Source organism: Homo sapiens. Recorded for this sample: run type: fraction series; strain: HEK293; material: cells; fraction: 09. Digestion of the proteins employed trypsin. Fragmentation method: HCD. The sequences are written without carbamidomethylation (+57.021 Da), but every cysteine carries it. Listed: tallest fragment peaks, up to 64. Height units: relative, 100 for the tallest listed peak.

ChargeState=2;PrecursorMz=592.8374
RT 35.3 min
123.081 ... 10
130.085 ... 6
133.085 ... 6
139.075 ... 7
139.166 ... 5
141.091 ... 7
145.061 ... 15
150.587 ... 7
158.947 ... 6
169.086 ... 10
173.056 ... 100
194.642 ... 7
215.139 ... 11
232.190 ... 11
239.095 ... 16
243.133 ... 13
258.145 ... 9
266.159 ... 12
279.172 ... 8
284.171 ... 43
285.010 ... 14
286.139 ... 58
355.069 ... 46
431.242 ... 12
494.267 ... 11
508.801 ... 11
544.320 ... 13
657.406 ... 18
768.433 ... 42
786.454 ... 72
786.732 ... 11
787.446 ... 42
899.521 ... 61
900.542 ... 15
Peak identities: 284.171 = y2, 431.242 = y3, 544.320 = y4, 657.406 = y5, 786.454 = y6, 899.521 = y7, 173.056 = b1, 286.139 = b2, 130.085 = y1-NH3, 266.159 = y2-H2O, 768.433 = y6-H2O, 145.061 = a1, 258.145 = a2, 215.139 = int. IE-CO, 243.133 = int. IE
First choice: [+43.0058]-EIIELLFHK
How sure: firm
Modifications: carbamylation on the N-terminus
Calculated monoisotopic mass: 1183.6601 Da
Observed mass: 1183.660 Da
Residues whose order the peaks leave open: H8-K9